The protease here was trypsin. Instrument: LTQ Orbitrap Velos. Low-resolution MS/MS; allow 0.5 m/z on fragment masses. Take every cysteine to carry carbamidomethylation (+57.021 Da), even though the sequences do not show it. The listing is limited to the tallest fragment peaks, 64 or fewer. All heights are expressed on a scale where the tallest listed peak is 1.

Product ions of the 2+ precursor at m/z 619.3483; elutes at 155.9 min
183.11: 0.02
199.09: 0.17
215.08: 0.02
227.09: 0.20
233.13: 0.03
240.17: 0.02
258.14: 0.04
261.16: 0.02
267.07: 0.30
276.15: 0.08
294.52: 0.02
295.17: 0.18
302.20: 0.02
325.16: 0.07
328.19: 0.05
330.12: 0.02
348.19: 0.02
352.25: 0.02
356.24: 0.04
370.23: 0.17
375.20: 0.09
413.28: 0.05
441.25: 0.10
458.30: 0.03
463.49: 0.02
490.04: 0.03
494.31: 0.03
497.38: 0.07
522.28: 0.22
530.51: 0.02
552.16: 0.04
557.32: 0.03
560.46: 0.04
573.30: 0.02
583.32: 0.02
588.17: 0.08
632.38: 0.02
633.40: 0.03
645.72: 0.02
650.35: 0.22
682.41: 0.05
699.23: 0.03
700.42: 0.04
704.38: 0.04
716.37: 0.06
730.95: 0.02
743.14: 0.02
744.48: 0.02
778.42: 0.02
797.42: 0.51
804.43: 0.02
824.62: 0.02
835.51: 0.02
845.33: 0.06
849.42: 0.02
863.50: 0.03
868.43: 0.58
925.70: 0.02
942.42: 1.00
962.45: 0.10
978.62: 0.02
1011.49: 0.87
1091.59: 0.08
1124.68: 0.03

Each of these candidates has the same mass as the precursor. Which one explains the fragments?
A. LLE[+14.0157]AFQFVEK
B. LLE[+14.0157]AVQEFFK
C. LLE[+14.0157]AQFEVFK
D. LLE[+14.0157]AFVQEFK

It's A: LLE[+14.0157]AFQFVEK.

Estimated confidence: 0.90
Interpreted peaks:
m/z 1011.49: y8
m/z 868.43: y7
m/z 797.42: y6
m/z 522.28: y4
m/z 650.35: y5
m/z 227.09: b2
m/z 199.09: a2
m/z 370.23: b3
m/z 962.45: b8
m/z 441.25: b4
m/z 375.20: y3
m/z 588.17: b5
m/z 1091.59: b9
m/z 276.15: y2
m/z 716.37: b6
m/z 413.28: a4
m/z 258.14: y2-H2O
m/z 863.50: b7
m/z 633.40: y5-NH3
m/z 1124.68: y9
m/z 352.25: b3-H2O